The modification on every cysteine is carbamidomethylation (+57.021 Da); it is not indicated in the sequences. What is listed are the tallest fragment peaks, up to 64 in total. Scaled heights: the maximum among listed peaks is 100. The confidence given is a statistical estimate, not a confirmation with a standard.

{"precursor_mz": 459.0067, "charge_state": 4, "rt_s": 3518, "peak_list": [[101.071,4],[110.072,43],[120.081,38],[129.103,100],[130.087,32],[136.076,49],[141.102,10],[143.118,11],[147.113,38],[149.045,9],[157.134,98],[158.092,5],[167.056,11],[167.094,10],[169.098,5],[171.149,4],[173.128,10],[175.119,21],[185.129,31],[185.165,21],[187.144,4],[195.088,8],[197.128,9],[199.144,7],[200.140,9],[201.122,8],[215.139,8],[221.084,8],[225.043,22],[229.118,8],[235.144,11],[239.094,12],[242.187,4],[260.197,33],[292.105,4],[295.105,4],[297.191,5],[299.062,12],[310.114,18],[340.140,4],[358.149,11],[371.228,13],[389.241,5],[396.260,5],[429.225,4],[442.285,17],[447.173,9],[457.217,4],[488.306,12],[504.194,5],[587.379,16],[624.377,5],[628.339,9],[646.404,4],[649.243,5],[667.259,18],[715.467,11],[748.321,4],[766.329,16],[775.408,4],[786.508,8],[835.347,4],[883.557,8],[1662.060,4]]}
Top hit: ALVYGHHGDPAKVVELK - 99%
PTMs: none
Calculated monoisotopic mass: 1831.9945 Da
Precursor error: +1.8 ppm
Protein match: Enoyl-[acyl-carrier-protein] reductase, mitochondrial (MECR, Q9BV79)
Protein positions: 45-61
Organism: Homo sapiens
Precursor neutral mass: 1831.998 Da
Assigned peaks: [(147.113, "y1"), (260.197, "y2"), (389.241, "y3"), (488.306, "y4"), (587.379, "y5"), (715.467, "y6"), (786.508, "y7"), (883.557, "y8"), (442.285, "y8^2"), (775.408, "y14^2"), (185.129, "b2"), (129.103, "y1-H2O"), (130.087, "y1-NH3"), (242.187, "y2-H2O"), (371.228, "y3-H2O"), (157.134, "a2"), (141.102, "internal-PA-CO"), (167.094, "internal-GH-CO"), (169.098, "internal-PA"), (171.149, "internal-VV-CO"), (195.088, "internal-GH"), (199.144, "internal-VV"), (200.140, "internal-AK"), (201.122, "internal-VE-CO"), (229.118, "internal-VE"), (297.191, "internal-PAK"), (310.114, "internal-HGD"), (358.149, "internal-YGH"), (396.260, "internal-PAKV"), (447.173, "internal-HHGD"), (457.217, "internal-VYGH"), (110.072, "Imm-H"), (136.076, "Imm-Y")]

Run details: Organism of origin: Homo sapiens. Sample details: material: peripheral blood mononuclear cells; treatment: inflammatory stimulation; extract: cytoplasmic protein fraction; method: Q Exactive, shotgun LC-MS/MS. The proteins had been digested by trypsin. MS2 fragmentation method: HCD.